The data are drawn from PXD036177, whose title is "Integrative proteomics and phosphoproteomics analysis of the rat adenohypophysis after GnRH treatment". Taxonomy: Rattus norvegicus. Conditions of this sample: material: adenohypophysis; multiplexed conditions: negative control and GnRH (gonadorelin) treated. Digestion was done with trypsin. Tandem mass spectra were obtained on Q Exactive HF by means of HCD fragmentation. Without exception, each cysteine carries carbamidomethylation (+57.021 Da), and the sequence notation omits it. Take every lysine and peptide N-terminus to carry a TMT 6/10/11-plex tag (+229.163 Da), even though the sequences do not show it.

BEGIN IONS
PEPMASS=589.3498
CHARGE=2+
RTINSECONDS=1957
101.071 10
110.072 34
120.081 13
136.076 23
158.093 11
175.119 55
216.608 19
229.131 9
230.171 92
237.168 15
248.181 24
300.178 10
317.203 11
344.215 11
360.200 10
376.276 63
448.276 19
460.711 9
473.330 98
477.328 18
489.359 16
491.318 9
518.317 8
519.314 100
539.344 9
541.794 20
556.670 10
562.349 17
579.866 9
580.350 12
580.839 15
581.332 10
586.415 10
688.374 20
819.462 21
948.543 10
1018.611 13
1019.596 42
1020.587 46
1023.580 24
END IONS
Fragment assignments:
175.119 → y1 +R
344.215 → b1 +N
819.462 → b6
158.093 → y1-NH3
229.131 → y2-NH3
300.178 → y6-NH3++
580.350 → precursor-H2O++
580.839 → precursor-NH3++
120.081 → Imm-F
230.171 → whole tag
Matches: {"NAFVTGIAR": "90%"}
Mass error: +2.8 ppm
Order taken from the database: A2-G6, I7-A8